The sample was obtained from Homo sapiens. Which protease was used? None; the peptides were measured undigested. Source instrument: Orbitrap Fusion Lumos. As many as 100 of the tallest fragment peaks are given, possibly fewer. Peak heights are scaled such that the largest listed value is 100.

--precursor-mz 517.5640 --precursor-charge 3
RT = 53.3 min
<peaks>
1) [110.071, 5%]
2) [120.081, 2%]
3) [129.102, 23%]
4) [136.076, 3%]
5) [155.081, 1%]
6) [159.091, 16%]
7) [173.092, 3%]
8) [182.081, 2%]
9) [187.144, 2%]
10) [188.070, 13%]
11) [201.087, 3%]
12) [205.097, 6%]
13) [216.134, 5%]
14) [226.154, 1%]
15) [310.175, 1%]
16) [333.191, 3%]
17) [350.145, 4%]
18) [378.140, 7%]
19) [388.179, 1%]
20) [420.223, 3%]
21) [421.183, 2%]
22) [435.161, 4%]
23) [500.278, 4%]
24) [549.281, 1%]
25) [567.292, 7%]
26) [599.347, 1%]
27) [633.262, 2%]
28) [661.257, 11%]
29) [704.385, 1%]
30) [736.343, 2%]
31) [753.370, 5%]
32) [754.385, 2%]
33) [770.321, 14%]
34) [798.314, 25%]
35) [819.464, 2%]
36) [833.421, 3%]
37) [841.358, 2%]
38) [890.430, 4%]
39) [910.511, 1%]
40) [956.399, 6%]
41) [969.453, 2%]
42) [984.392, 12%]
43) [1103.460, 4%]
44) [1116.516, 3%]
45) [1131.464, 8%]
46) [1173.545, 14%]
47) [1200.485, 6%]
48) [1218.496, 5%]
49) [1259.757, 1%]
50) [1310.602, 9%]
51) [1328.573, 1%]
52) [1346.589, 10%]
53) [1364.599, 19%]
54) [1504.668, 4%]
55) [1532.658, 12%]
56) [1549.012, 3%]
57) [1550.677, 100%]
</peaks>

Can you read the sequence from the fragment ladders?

A precursor at m/z 517.5640 with charge 3+ means a neutral mass of 1549.670 Da.

From a start of water plus a proton (19.018), the y ions read from the C-terminal end:
y1 205.097: +186.079 = W
y2 333.191: +128.094 = K
y3 420.223: +87.032 = S
y4 567.292: +147.069 = F
y5 753.370: +186.078 = W
y6 890.430: +137.060 = H
y8 1116.516: +226.086 = maybe E + P; order not shown
y9 1173.545: +57.029 = G
y10 1310.602: +137.057 = H
Intact peptide (MH+) less the final y ion: 240.08 = maybe C + H; order not shown

b ladder from the N-terminus, baseline proton = 1.007:
b 378.140: +377.133 = a gap that this step does not resolve
b 435.161: +57.021 = G
b 661.257: +226.096 = maybe E + P; order not shown
b 798.314: +137.057 = H
b 984.392: +186.078 = W
b 1131.464: +147.072 = F
b 1218.496: +87.032 = S
b 1346.589: +128.093 = K
MH+ minus water minus the last b ion: 186.08 = W

These singly charged ions give only part of the sequence: {240.08}HG{226.096}HWFSKW.

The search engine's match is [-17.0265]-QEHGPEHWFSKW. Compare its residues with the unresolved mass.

The gap of 240.08 is [-17.0265]-QE, calculated 240.075.
The gap of 226.096 is PE, calculated 226.095.
The peptide's calculated mass is 1549.674 Da.

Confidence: near certain, 99%
Annotated peaks: 110.071 [H immonium] | 120.081 [F immonium] | 155.081 [int. GP] | 159.091 [W immonium] | 205.097 [y1] | 216.134 [int. SK] | 333.191 [y2] | 350.145 [a3] | 378.140 [b3] | 420.223 [y3] | 421.183 [int. WFS] | 435.161 [b4] | 549.281 [y4-H2O] | 567.292 [y4] | 633.262 [a6] | 661.257 [b6] | 736.343 [y5-NH3] | 753.370 [y5] | 770.321 [a7] | 798.314 [b7] | 890.430 [y6] | 956.399 [a8] | 984.392 [b8] | 1103.460 [a9] | 1116.516 [y8] | 1131.464 [b9] | 1173.545 [y9] | 1200.485 [b10-H2O] | 1218.496 [b10] | 1310.602 [y10] | 1328.573 [b11-H2O] | 1346.589 [b11] | 1550.677 [p]